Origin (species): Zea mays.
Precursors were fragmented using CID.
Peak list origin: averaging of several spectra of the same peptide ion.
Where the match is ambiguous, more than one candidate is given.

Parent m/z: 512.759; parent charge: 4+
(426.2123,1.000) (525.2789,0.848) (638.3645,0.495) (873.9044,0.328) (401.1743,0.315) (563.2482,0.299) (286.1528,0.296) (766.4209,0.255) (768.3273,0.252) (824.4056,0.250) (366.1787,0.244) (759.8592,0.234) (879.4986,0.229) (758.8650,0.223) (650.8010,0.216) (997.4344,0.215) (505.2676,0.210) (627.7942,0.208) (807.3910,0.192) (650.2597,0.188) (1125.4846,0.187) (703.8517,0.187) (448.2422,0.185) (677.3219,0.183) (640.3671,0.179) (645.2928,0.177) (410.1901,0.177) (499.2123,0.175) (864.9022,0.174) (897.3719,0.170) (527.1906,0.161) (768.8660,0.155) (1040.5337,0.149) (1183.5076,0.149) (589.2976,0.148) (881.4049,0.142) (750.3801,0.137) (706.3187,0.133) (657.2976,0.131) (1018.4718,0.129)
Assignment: VWDLETQHC[+57.0215]LQIVGGHR
Match probability: 90%
Monoisotopic mass: 2047.0058 Da
Peaks accounted for: 286.1528: b2; 401.1743: b3; 426.2123: y4; 525.2789: y5; 527.1906: int. TQHC[+57.0215]; 638.3645: y6; 758.8650: y13-H2O++; 766.4209: y7; 824.4056: y14++; 879.4986: y8